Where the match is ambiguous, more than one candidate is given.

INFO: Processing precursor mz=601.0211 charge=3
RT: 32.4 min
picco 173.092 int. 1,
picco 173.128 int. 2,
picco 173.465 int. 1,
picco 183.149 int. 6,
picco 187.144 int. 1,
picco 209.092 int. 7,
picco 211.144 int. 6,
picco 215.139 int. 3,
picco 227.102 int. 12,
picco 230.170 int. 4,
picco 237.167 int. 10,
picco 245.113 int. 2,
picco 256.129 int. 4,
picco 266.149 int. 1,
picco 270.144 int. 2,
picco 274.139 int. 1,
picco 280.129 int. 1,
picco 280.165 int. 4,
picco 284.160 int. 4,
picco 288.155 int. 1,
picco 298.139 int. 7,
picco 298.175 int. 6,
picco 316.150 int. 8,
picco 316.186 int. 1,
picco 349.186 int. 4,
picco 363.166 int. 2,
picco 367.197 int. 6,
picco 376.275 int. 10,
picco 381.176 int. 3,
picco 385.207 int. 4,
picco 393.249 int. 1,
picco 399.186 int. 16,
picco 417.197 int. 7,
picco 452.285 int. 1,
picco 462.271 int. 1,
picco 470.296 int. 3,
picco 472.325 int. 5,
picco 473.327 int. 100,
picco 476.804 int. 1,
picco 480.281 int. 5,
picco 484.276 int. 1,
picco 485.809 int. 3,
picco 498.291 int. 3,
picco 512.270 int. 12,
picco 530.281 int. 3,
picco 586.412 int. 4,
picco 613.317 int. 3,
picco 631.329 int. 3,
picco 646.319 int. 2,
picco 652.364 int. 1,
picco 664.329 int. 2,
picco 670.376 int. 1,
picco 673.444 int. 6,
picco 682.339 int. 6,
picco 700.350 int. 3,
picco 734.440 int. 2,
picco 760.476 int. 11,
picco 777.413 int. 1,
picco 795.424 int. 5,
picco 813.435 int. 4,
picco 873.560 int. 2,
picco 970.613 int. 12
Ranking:
#1 [+42.0106]-TTATLTSIPLSSLPK[+229.1629]	0.99
Modifications: acetylation on the N-terminus and a TMT 6/10/11-plex tag on K15 | Elemental formula: C78[13C]4H142N17[15N]O26 | Error: -1.8 ppm | Intensity explained: 81% | Bonds covered: 12 of 14 | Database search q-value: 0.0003 | Observed mass: 1800.041 Da
Explained peaks: y1 376.275, y2 473.327, y2^2 237.167, y3 586.412, y4 673.444, y5 760.476, y6 873.560, y7 970.613, y7^2 485.809, b2 245.113, b3 316.150, b4 417.197, b5 530.281, b6 631.329, y7-18^2 476.804, b2-18 227.102, b3-18 298.139, b4-18 399.186, b5-18 512.270, b6-18 613.317, b7-18 700.350, b8-18 813.435, a3 288.155, internal TA 173.092, internal IP-28 183.149, internal TL-28 187.144, internal IP 211.144, internal TL 215.139, internal TAT-18 256.129, internal TAT 274.139, internal SIP-18 280.165, internal SIP 298.175, internal TLT 316.186, internal PLSS 385.207, internal PLSSL 498.291, tag ion 230.170

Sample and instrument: The sample was taken from Thermochaetoides thermophila. Conditions of this sample: strain: CGMCC 3.17990; material: mycelium; medium: CCM medium; time: 3 days growth; temperature: 30, 50 and 55 °C mixed in one TMT set; fraction: 17. The protein sample was treated with trypsin for digestion. Instrument: Q Exactive Plus (fragmentation by HCD).